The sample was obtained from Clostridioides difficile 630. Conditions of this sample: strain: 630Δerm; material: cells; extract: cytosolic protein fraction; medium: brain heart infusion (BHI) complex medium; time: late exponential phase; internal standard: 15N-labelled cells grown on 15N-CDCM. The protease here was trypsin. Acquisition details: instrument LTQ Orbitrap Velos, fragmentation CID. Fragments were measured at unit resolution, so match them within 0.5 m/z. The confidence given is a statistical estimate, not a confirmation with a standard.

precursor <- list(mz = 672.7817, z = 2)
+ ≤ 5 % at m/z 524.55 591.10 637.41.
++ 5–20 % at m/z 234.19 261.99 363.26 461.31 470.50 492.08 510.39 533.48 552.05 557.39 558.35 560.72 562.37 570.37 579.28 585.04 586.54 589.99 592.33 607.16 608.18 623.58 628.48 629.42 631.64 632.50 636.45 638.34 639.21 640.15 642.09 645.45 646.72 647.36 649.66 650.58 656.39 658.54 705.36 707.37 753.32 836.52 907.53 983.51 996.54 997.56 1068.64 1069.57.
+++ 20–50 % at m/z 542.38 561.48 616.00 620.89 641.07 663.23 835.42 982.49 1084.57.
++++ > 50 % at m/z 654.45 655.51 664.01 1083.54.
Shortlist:
- NFTM[+15.9949]QDMENAK (99%)
Modifications: oxidation on M4; Molecular formula: C54H85N15O21S2; Calculated mass: 1343.5486 Da; Share of listed intensity explained: 41%; Bonds covered: 7 of 10; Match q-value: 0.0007; From protein: Anaerobic dehydrogenase (CD630_21790, Q185W8); Protein positions: 187-197; Order not shown by the fragments: E8-K11
Labelled peaks: 664.01 = precursor-H2O^2; 1083.54 = y9; 542.38 = y9^2; 982.49 = y8; 835.42 = y7; 616.00 = y10^2; 1084.57 = y9 13C; 707.37 = y6; 983.51 = y8 13C; 592.33 = y5; 492.08 = y8^2 or b4-H2O; 533.48 = y9-H2O^2; 461.31 = y4; 638.34 = b5; 234.19 = a2; 753.32 = b6; 510.39 = b4; 836.52 = y7 13C; 363.26 = b3